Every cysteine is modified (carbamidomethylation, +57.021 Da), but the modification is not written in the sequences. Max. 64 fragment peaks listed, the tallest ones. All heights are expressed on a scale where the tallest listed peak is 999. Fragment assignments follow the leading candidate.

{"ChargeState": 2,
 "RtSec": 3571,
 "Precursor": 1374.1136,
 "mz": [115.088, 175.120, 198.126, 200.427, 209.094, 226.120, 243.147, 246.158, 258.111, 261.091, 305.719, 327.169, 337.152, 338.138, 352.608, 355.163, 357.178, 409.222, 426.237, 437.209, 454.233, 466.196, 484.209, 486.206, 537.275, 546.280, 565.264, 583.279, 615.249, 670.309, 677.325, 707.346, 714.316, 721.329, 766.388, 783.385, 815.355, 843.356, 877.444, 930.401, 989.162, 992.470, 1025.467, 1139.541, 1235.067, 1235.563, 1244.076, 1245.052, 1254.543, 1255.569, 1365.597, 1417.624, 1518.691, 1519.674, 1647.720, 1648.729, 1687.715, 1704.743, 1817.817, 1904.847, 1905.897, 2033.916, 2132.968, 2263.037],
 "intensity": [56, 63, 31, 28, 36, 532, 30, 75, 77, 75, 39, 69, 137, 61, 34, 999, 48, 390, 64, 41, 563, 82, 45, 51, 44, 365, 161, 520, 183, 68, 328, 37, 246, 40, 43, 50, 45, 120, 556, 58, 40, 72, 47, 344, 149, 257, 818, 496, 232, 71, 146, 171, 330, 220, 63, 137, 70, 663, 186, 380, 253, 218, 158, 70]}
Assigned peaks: 175.12 -> y1; 198.13 -> int(PQ-CO); 226.12 -> int(PQ); 246.16 -> y2; 258.11 -> int(QE); 261.09 -> b2; 337.15 -> int(EPQ-H2O); 355.16 -> int(EPQ); 357.18 -> int(QEV); 409.22 -> y3; 454.23 -> int(PQEV); 484.21 -> int(EPQE); 486.21 -> b4; 546.28 -> y4; 583.28 -> int(PQEVE); 615.25 -> b5; 670.31 -> int(PQEVES); 677.33 -> y5; 714.32 -> b6; 815.36 -> y13-H2O²⁺; 843.36 -> b7; 877.44 -> y7; 930.40 -> b8; 992.47 -> y8; 1025.47 -> b9-H2O; 1139.54 -> y9; 1235.07 -> y21-H2O²⁺; 1235.56 -> y21-NH3²⁺; 1244.08 -> y21²⁺; 1254.54 -> y10; 1365.60 -> prec-NH3²⁺; 1417.62 -> y11; 1518.69 -> y12; 1647.72 -> y13; 1687.72 -> y14-NH3; 1704.74 -> y14; 1817.82 -> y15; 1904.85 -> y16; 2033.92 -> y17; 2132.97 -> y18
Assignment: MEPQEVESLGETYDFDSIMHYAR
How sure: 0.99
Elemental formula: C119H175N29O42S2; Bond coverage: 19 of 22; Neutral mass: 2746.213 Da; Stretches of unproven order: M1-E2, P3-Q4, S17-I18

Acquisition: Origin (species): Homo sapiens. The digesting enzyme was trypsin. Fragmentation by HCD.